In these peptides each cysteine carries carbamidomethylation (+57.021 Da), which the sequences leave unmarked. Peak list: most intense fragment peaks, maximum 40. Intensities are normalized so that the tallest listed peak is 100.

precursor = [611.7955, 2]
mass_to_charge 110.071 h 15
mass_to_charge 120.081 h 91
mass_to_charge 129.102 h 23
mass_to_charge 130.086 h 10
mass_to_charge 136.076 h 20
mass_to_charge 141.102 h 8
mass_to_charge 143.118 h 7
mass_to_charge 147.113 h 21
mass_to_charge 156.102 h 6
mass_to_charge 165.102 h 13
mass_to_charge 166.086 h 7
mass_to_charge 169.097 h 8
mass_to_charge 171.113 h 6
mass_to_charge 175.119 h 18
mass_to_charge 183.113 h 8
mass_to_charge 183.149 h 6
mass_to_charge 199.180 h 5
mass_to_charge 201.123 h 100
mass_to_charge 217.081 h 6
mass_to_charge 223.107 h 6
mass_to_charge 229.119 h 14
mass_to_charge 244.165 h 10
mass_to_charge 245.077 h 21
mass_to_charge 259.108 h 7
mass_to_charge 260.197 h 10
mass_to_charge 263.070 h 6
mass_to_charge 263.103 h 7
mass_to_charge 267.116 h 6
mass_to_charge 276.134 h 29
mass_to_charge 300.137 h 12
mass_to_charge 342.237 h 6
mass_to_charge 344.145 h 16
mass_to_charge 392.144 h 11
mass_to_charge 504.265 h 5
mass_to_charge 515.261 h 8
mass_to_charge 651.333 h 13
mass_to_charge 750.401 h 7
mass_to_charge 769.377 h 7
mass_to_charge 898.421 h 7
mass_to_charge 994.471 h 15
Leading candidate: DIDEVFDEIK
Certainty: 0.99
Modifications: none | Chemical formula: C54H83N11O21 | Calculated monoisotopic mass: 1221.5765 Da | Precursor error: -0.0 ppm | Explained intensity: 62% | Bond coverage: 7 of 9 | Neutral mass: 1221.576 Da | Order taken from the database: D1-I2, D7-E8
Peaks accounted for: y1 (147.113); y2 (260.197); y4 (504.265); y5 (651.333); y6 (750.401); y8 (994.471); b2 (229.119); b3 (344.145); y1-H2O (129.102); y1-NH3 (130.086); a2 (201.123); int(DE-CO) (217.081); int(DE) (245.077); int(FD) (263.103); int(FDE) (392.144); F immonium (120.081)

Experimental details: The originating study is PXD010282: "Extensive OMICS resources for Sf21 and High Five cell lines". The study covers Spodoptera frugiperda and Trichoplusia ni. Sample conditions: strain: Sf21; material: cells; extract: tryptic peptides, high pH reversed-phase prefractionated; method: MaxQuant Andromeda peak list, HCD FTMS. The proteins had been digested by trypsin. Where isotope peaks gave a fragment's charge, it was converted to its singly charged m/z.